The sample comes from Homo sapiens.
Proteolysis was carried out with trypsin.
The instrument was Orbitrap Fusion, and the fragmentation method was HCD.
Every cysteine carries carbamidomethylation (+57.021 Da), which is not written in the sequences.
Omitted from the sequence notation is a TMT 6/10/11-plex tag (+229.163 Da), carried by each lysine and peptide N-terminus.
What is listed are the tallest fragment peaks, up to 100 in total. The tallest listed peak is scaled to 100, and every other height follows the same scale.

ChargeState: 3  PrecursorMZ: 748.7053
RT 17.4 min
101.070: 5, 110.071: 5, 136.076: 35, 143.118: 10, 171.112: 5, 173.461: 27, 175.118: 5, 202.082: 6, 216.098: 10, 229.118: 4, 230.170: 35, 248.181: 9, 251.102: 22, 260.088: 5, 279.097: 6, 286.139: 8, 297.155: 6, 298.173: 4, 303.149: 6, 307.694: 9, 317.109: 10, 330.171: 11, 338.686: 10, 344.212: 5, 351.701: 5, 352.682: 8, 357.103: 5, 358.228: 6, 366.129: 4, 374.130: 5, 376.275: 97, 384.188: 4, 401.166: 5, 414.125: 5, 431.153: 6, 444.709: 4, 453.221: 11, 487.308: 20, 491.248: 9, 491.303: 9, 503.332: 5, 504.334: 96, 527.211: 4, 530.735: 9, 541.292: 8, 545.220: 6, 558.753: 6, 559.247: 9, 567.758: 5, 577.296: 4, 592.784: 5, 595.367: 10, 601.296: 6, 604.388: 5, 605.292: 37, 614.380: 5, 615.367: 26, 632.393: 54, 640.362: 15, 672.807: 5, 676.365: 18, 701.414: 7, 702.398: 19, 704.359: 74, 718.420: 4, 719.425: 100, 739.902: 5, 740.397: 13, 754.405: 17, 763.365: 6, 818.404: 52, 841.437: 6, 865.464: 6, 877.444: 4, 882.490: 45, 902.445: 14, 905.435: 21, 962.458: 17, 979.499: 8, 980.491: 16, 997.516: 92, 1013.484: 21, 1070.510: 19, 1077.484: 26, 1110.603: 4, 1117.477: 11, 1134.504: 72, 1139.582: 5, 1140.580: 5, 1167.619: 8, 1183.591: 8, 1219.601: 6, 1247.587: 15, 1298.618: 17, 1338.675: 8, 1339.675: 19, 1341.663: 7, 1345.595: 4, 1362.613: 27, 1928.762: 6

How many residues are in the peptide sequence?
It contains 16 residues.

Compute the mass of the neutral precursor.
From (m/z − 1.00728) × 3 we get 2243.094 Da.

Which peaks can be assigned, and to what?
  376.275 y1
  504.334 y2
  632.393 y3
  719.425 y4
  882.490 y5
  997.516 y6
  1110.603 y7
  1167.619 y8
  1339.675 y10
  344.212 b1
  491.248 b2
  605.292 b3
  704.359 b4
  818.404 b5
  905.435 b6
  962.458 b7
  1077.484 b8
  1134.504 b9
  1247.587 b10
  1362.613 b11
  487.308 y2-NH3
  614.380 y3-H2O
  615.367 y3-NH3
  701.414 y4-H2O
  702.398 y4-NH3
  351.701 y4-NH3++
  865.464 y5-NH3
  979.499 y6-H2O
  980.491 y6-NH3
  541.292 b3-CH4SO
  640.362 b4-CH4SO
  754.405 b5-CH4SO
  841.437 b6-CH4SO
  1013.484 b8-CH4SO
  1070.510 b9-CH4SO
  1117.477 b9-NH3
  1183.591 b10-CH4SO
  1298.618 b11-CH4SO
  1345.595 b11-NH3
  577.296 a3
  676.365 a4
  877.444 a6
  1219.601 a10
  143.118 int GI-CO
  171.112 int GI
  202.082 int NS
  216.098 int SQ
  229.118 int ID
  251.102 int YS
  260.088 int SGD
  279.097 int DY
  286.139 int DGI
  317.109 int SGDG
  366.129 int DYS
  374.130 int NSGD
  401.166 int DGID
  101.070 Imm-Q
  136.076 Imm-Y
  230.170 whole tag

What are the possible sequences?
NM[Oxidation]NVNSGDGIDYSQQK (confidence 99%)

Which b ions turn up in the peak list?
b1, b2, b3, b4, b5, b6, b7, b8, b9, b10 and b11.

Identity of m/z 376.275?
The peak at m/z 376.275 is assigned to y1, which represents the last residue (K), charge 1+.

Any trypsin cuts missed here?
No site was missed.

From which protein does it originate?
Isoform 2 of Parkin coregulated gene protein (PACRG, Q96M98-2), residues 202 to 217.